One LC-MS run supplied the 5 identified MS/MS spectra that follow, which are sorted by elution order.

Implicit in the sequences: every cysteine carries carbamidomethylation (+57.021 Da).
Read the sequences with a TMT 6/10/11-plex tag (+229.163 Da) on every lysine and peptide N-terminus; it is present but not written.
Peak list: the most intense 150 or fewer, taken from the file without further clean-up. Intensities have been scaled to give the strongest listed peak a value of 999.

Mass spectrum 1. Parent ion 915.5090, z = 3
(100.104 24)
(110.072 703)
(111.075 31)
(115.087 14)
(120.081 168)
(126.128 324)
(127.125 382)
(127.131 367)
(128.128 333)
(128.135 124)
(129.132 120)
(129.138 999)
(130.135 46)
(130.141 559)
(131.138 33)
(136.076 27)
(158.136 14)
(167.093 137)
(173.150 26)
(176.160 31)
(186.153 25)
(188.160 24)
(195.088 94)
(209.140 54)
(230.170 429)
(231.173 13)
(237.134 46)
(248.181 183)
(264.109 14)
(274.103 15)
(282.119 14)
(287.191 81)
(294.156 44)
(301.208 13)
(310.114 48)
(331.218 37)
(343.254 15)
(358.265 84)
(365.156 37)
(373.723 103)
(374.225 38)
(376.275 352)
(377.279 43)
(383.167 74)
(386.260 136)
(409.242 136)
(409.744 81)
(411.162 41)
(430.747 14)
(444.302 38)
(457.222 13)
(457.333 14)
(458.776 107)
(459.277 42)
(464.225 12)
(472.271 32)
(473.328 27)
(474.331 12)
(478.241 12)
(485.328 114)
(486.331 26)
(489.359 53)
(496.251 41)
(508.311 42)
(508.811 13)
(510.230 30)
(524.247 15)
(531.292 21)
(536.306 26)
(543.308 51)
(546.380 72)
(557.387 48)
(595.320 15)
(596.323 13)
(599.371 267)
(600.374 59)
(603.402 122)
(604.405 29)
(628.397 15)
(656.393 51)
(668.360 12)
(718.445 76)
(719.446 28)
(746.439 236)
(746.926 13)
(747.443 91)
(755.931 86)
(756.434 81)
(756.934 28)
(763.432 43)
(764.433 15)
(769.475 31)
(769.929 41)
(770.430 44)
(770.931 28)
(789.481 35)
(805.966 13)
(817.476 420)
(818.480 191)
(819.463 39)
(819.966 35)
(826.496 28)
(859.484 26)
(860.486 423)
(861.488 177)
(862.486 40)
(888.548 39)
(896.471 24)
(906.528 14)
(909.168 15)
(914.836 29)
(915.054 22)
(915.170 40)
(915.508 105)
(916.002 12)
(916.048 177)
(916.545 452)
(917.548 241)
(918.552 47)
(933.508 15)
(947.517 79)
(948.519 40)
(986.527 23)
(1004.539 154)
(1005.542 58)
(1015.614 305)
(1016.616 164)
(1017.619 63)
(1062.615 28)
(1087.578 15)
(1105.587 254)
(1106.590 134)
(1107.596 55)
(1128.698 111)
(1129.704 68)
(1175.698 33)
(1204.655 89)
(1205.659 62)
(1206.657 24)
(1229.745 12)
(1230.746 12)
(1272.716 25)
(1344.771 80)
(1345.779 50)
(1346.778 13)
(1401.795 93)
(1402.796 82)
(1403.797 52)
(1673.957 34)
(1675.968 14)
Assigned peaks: y1 at 376.275 | y2 at 489.359 | y3 at 546.380 | y4 at 603.402 | y5 at 763.432 | y6 at 860.486 | y6²⁺ at 430.747 | y7 at 947.517 | y8 at 1004.539 | y9 at 1105.587 | y10 at 1204.655 | b1 at 287.191 | b2 at 386.260 | b3 at 485.328 | b4 at 599.371 | b5 at 746.439 | b6 at 817.476 | b8 at 1015.614 | b9 at 1128.698 | b10 at 1229.745 | b11 at 1344.771 | b12 at 1401.795 | b13²⁺ at 769.929 | b14²⁺ at 819.463 | y8-H2O at 986.527 | y9-H2O at 1087.578 | b17-NH3²⁺ at 933.508 | a2 at 358.265 | a3 at 457.333 | a5 at 718.445 | a6 at 789.481 | precursor-NH3³⁺ at 909.168 | precursor³⁺ at 914.836 | internal GH-CO at 167.093 | internal GH at 195.088 | internal HV-CO at 209.140 | internal HV at 237.134 | internal TDG at 274.103 | internal GHV at 294.156 | internal DGH at 310.114 | internal TDGH at 411.162 | H immonium at 110.072 | F immonium at 120.081 | tag ion at 230.170 | reporter ion at 126.128 | reporter ion at 127.125 | reporter ion at 127.131 | reporter ion at 128.128 | reporter ion at 128.135 | reporter ion at 129.132 | reporter ion at 129.138 | reporter ion at 130.135 | reporter ion at 130.141 | reporter ion at 131.138 | H immonium+i at 111.075 | tag ion+i at 231.173 | y1+i at 377.279 | b3+i at 486.331 | b4+i at 600.374 | y4+i at 604.405 | a5+i at 719.446 | b5+i at 747.443 | y5+i at 764.433 | b13²⁺+i at 770.430 | b13²⁺+2i at 770.931 | b6+i at 818.480 | b14²⁺+i at 819.966 | y6+i at 861.488 | y6+2i at 862.486 | precursor³⁺+i at 915.170 | precursor³⁺+2i at 915.508 | y7+i at 948.519 | y8+i at 1005.542 | b8+i at 1016.616 | b8+2i at 1017.619 | y9+i at 1106.590 | y9+2i at 1107.596 | b9+i at 1129.704 | y10+i at 1205.659 | y10+2i at 1206.657 | b10+i at 1230.746 | b11+i at 1345.779 | b11+2i at 1346.778 | b12+i at 1402.796 | b12+2i at 1403.797
Best hit: GVVNFAVVITDGHVTGSPCGGIK picked at isotope +2, very strong

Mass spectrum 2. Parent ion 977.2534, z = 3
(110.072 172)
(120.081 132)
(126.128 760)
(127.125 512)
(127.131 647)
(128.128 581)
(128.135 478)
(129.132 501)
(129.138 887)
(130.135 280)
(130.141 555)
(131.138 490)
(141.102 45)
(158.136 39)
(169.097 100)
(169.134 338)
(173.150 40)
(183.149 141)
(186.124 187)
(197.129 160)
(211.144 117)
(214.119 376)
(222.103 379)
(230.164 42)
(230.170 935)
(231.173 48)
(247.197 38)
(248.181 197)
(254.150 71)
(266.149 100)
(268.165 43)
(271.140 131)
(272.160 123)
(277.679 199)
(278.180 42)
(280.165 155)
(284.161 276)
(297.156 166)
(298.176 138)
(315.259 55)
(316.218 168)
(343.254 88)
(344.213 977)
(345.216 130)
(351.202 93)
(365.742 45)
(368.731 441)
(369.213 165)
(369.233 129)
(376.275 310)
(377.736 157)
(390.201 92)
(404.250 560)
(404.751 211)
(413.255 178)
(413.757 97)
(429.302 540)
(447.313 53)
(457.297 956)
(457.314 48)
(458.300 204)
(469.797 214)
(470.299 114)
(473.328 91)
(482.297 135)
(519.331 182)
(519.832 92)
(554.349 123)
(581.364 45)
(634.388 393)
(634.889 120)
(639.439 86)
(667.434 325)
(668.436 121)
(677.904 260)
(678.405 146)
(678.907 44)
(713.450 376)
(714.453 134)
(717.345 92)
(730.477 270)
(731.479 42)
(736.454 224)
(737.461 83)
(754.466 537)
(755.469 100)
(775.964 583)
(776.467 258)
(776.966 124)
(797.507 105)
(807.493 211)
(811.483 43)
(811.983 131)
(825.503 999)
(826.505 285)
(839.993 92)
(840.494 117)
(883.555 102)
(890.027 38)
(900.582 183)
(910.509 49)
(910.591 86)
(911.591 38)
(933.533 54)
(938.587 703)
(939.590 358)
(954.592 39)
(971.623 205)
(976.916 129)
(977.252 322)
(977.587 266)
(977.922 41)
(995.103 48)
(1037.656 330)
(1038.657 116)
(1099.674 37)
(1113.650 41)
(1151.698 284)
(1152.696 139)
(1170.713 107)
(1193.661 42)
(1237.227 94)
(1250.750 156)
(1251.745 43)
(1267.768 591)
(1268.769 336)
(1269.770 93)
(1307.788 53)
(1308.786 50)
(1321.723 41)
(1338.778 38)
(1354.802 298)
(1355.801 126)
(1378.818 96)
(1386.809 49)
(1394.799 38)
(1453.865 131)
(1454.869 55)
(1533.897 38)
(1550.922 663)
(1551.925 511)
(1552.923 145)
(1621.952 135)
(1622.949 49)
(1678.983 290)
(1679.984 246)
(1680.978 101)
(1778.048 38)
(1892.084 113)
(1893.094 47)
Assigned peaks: y1 at 376.275 | y4 at 730.477 | y4²⁺ at 365.742 | y6 at 900.582 | y7 at 971.623 | y8 at 1099.674 | y9 at 1170.713 | y10 at 1267.768 | y10²⁺ at 634.388 | y11 at 1354.802 | y11²⁺ at 677.904 | y12 at 1453.865 | y13 at 1550.922 | y13²⁺ at 775.964 | y14 at 1621.952 | y14²⁺ at 811.483 | y15 at 1678.983 | y15²⁺ at 839.993 | y16 at 1778.048 | y17 at 1892.084 | b1 at 344.213 | b2 at 457.297 | b3 at 554.349 | b4 at 667.434 | b5 at 754.466 | b6 at 825.503 | b7 at 938.587 | b8 at 1037.656 | b9 at 1151.698 | b11 at 1307.788 | b12 at 1378.818 | y4-NH3 at 713.450 | y6-NH3 at 883.555 | y7-NH3 at 954.592 | y13-NH3 at 1533.897 | b5-H2O at 736.454 | b6-H2O at 807.493 | a1 at 316.218 | a2 at 429.302 | a4 at 639.439 | a6 at 797.507 | a7 at 910.591 | precursor³⁺ at 976.916 | internal AP-CO at 141.102 | internal AP at 169.097 | internal PV-CO at 169.134 | internal LP-CO at 183.149 | internal VN-CO at 186.124 | internal PV at 197.129 | internal LP at 211.144 | internal VN at 214.119 | internal ISA-H2O at 254.150 | internal PVS-H2O at 266.149 | internal APV at 268.165 | internal NVG at 271.140 | internal ISA at 272.160 | internal PIS-H2O at 280.165 | internal PVS at 284.161 | internal PAQ at 297.156 | internal PIS at 298.176 | internal PISA at 369.213 | internal PISAL at 482.297 | internal PISALV at 581.364 | tag ion at 230.170 | reporter ion at 126.128 | reporter ion at 127.125 | reporter ion at 127.131 | reporter ion at 128.128 | reporter ion at 128.135 | reporter ion at 129.132 | reporter ion at 129.138 | reporter ion at 130.135 | reporter ion at 130.141 | reporter ion at 131.138 | tag ion+i at 231.173 | b1+i at 345.216 | b2+i at 458.300 | y10²⁺+i at 634.889 | b4+i at 668.436 | y11²⁺+i at 678.405 | y11²⁺+2i at 678.907 | y4-NH3+i at 714.453 | y4+i at 731.479 | b5-H2O+i at 737.461 | b5+i at 755.469 | y13²⁺+i at 776.467 | y13²⁺+2i at 776.966 | y14²⁺+i at 811.983 | b6+i at 826.505 | y15²⁺+i at 840.494 | a7+i at 911.591 | b7+i at 939.590 | precursor³⁺+i at 977.252 | precursor³⁺+2i at 977.587 | precursor³⁺+3i at 977.922 | b8+i at 1038.657 | b9+i at 1152.696 | y10+i at 1268.769 | y10+2i at 1269.770 | b11+i at 1308.786 | y11+i at 1355.801 | y12+i at 1454.869 | y13+i at 1551.925 | y13+2i at 1552.923 | y14+i at 1622.949 | y15+i at 1679.984 | y15+2i at 1680.978 | y17+i at 1893.094
Best hit: NLPISALVNVGAPVSPAQAGLPTRK picked at isotope +1, very strong

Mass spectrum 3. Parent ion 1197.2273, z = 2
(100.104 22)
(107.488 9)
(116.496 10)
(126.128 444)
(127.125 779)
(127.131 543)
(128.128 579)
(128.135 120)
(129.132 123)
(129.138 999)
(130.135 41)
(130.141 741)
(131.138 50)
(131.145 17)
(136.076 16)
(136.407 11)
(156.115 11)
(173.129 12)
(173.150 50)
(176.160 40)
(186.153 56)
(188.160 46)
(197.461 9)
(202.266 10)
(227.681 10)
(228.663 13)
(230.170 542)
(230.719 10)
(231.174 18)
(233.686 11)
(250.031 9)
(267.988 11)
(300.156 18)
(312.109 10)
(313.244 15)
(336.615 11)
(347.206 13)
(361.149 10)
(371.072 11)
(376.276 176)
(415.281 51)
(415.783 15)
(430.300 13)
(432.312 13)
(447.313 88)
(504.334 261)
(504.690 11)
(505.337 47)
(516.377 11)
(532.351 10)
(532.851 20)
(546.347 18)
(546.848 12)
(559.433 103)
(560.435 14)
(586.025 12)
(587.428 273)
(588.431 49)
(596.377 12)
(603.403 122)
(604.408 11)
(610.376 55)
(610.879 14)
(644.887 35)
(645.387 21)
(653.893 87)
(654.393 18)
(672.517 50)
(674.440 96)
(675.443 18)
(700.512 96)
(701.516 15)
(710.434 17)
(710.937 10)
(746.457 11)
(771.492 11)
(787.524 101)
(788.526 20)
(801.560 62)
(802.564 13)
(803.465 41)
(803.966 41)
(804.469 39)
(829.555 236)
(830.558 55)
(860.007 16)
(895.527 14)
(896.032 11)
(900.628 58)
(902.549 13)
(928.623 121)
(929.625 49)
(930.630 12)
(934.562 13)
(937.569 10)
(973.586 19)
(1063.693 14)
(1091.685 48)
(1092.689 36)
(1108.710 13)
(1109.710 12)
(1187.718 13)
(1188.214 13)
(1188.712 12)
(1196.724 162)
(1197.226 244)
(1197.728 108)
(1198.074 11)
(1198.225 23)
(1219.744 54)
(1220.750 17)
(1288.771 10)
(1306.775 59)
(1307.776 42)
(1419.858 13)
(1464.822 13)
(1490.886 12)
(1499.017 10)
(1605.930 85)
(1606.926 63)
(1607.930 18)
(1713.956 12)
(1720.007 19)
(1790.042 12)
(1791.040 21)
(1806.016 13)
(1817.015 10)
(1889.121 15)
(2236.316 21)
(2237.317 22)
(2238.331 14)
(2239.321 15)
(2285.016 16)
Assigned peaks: y1 at 376.276 | y2 at 447.313 | y3 at 504.334 | y4 at 603.403 | y5 at 674.440 | y6 at 787.524 | y7 at 902.549 | y8 at 973.586 | y12 at 1464.822 | y15 at 1806.016 | b1 at 587.428 | b2 at 700.512 | b3 at 829.555 | b4 at 928.623 | b5 at 1091.685 | b6 at 1219.744 | b7 at 1306.775 | b8 at 1419.858 | b8²⁺ at 710.434 | b9 at 1490.886 | b10 at 1605.930 | b10²⁺ at 803.465 | b11²⁺ at 860.007 | b12 at 1790.042 | b12²⁺ at 895.527 | b13 at 1889.121 | b7-H2O at 1288.771 | a1 at 559.433 | a2 at 672.517 | a3 at 801.560 | a4 at 900.628 | a5 at 1063.693 | precursor-H2O²⁺ at 1187.718 | precursor²⁺ at 1196.724 | internal IAD at 300.156 | Y immonium at 136.076 | tag ion at 230.170 | reporter ion at 126.128 | reporter ion at 127.125 | reporter ion at 127.131 | reporter ion at 128.128 | reporter ion at 128.135 | reporter ion at 129.132 | reporter ion at 129.138 | reporter ion at 130.135 | reporter ion at 130.141 | reporter ion at 131.138 | reporter ion at 131.145 | tag ion+i at 231.174 | y3+i at 505.337 | a1+i at 560.435 | b1+i at 588.431 | y4+i at 604.408 | y5+i at 675.443 | b2+i at 701.516 | b8²⁺+i at 710.937 | y6+i at 788.526 | a3+i at 802.564 | b10²⁺+i at 803.966 | b10²⁺+2i at 804.469 | b3+i at 830.558 | b12²⁺+i at 896.032 | b4+i at 929.625 | b4+2i at 930.630 | b5+i at 1092.689 | precursor-H2O²⁺+i at 1188.214 | precursor-H2O²⁺+2i at 1188.712 | precursor²⁺+i at 1197.226 | precursor²⁺+2i at 1197.728 | precursor²⁺+3i at 1198.225 | b6+i at 1220.750 | b7+i at 1307.776 | b10+i at 1606.926 | b10+2i at 1607.930 | b12+i at 1791.040
Best hit: KLEVYQSIADLAVGAK picked at isotope +1, very strong

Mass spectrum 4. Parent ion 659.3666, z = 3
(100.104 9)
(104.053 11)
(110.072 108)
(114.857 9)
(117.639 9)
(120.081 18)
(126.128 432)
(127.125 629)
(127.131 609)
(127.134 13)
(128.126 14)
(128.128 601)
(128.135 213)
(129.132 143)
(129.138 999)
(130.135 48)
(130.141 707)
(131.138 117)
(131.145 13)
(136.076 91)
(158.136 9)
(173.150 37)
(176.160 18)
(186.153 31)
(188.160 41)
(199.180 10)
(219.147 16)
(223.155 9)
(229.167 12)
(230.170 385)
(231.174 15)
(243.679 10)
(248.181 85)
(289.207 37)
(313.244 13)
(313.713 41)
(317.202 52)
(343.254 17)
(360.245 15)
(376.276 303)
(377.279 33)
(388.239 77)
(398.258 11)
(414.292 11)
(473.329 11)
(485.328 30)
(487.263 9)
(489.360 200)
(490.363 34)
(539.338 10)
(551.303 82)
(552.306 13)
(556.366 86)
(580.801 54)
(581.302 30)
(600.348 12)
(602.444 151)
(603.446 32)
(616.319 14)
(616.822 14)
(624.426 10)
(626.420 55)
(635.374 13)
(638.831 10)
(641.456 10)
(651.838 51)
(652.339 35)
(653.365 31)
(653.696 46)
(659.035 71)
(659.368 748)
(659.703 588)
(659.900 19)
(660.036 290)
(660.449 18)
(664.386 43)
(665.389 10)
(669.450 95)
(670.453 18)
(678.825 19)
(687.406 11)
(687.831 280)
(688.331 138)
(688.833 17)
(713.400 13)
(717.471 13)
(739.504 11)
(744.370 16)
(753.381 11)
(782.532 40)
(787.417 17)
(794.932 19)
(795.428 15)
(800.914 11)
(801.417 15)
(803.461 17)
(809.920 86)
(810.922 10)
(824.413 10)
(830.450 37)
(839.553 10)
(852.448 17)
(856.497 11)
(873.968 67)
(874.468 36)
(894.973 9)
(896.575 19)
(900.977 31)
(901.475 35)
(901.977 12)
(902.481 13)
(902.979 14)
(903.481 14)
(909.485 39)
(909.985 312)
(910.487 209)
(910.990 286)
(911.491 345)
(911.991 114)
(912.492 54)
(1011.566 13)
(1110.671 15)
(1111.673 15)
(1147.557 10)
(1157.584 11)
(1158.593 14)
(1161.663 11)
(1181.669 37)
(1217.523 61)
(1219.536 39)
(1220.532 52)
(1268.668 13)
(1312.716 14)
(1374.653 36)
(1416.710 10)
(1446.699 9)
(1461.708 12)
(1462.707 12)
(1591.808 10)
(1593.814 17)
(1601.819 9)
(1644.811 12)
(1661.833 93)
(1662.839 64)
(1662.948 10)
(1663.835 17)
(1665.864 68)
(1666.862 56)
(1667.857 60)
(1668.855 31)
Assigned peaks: y1 at 376.276 | y2 at 489.360 | y3 at 602.444 | y7 at 1011.566 | y9 at 1181.669 | y10 at 1312.716 | y11²⁺ at 713.400 | y12²⁺ at 794.932 | y13²⁺ at 830.450 | b1 at 317.202 | b2 at 388.239 | b3 at 551.303 | b4 at 664.386 | b6 at 852.448 | b11 at 1374.653 | a1 at 289.207 | a2 at 360.245 | precursor-H2O³⁺ at 653.365 | precursor-NH3³⁺ at 653.696 | precursor³⁺ at 659.368 | M immonium at 104.053 | Y immonium at 136.076 | tag ion at 230.170 | reporter ion at 126.128 | reporter ion at 127.125 | reporter ion at 127.131 | reporter ion at 127.134 | reporter ion at 128.126 | reporter ion at 128.128 | reporter ion at 128.135 | reporter ion at 129.132 | reporter ion at 129.138 | reporter ion at 130.135 | reporter ion at 130.141 | reporter ion at 131.138 | reporter ion at 131.145 | tag ion+i at 231.174 | y1+i at 377.279 | y2+i at 490.363 | b3+i at 552.306 | y3+i at 603.446 | precursor³⁺+i at 659.703 | precursor³⁺+2i at 660.036 | b4+i at 665.389 | y12²⁺+i at 795.428
Best hit: SAYLMGLNSADLLK + a sodium ion in place of a proton (+21.982 Da) (site open), strong

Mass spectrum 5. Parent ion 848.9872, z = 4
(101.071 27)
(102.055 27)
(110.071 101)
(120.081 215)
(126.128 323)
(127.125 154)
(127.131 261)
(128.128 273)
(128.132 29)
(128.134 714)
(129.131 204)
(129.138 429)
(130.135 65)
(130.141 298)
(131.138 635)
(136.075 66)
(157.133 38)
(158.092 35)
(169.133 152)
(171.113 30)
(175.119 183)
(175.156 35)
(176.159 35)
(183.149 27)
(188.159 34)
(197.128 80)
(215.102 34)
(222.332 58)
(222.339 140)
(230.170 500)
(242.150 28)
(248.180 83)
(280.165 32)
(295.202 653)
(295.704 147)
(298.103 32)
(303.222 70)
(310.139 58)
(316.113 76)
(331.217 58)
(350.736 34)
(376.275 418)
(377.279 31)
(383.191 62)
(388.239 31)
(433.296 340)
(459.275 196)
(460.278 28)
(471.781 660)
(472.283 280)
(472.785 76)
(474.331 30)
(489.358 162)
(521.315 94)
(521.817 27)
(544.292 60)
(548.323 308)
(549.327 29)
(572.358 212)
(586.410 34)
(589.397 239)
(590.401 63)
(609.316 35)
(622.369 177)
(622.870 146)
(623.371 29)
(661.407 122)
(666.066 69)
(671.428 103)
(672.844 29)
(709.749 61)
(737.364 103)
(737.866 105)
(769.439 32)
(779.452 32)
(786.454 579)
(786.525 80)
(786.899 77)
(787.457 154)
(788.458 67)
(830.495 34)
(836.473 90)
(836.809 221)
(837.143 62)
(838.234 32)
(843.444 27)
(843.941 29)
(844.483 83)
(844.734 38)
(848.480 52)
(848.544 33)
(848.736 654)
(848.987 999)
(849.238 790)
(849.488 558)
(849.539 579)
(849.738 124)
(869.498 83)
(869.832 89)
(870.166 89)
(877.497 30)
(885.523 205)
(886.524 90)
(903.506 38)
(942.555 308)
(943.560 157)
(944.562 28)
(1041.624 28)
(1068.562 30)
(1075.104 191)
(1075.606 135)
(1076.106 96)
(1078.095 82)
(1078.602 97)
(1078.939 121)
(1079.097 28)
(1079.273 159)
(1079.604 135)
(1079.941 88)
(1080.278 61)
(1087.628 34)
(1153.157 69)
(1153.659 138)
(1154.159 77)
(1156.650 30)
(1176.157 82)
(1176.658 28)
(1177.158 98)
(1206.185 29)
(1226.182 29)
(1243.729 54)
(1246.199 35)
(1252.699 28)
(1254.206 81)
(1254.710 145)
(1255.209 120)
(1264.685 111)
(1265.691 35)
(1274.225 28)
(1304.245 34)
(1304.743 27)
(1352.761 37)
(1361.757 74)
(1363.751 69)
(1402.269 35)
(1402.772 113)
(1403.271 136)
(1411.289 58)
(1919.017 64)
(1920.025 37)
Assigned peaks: y1 at 376.275 | y2 at 433.296 | y3 at 548.323 | y4 at 661.407 | y7 at 903.506 | y9 at 1087.628 | y19²⁺ at 1078.095 | y21²⁺ at 1176.157 | b7 at 942.555 | b7²⁺ at 471.781 | b8 at 1041.624 | b8²⁺ at 521.315 | b20²⁺ at 1153.157 | precursor-NH3⁴⁺ at 844.483 | precursor⁴⁺ at 848.736 | internal GAI at 242.150 | internal GEE-H2O at 298.103 | internal GEE at 316.113 | internal PVGE at 383.191 | E immonium at 102.055 | tag ion at 230.170 | reporter ion at 126.128 | reporter ion at 127.125 | reporter ion at 127.131 | reporter ion at 128.128 | reporter ion at 128.132 | reporter ion at 128.134 | reporter ion at 129.131 | reporter ion at 129.138 | reporter ion at 130.135 | reporter ion at 130.141 | reporter ion at 131.138 | y1+i at 377.279 | b7²⁺+i at 472.283 | b7²⁺+2i at 472.785 | b8²⁺+i at 521.817 | y3+i at 549.327 | precursor-NH3⁴⁺+i at 844.734 | precursor⁴⁺+i at 848.987 | precursor⁴⁺+2i at 849.238 | precursor⁴⁺+3i at 849.488 | b7+i at 943.560 | b7+2i at 944.562 | y19²⁺+i at 1078.602 | y19²⁺+2i at 1079.097 | b20²⁺+i at 1153.659 | b20²⁺+2i at 1154.159 | y21²⁺+i at 1176.658
Best hit: RTGAIVDVPVGEELLGRVVDALGNAIDGK picked at isotope +1, strong

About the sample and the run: The specimen is from Mus musculus. Left ventricles homogenized and sonicated, trypsin digested, TMT 10-plex labelled, high-pH reversed-phase fractionated; nanoLC on Easy-nLC, 120 min gradient, Q-Exactive HF DDA top 15. Experimental condition: strain: C57BL/6J; material: heart left ventricle. The protein sample was treated with trypsin for digestion. Frag. method: HCD.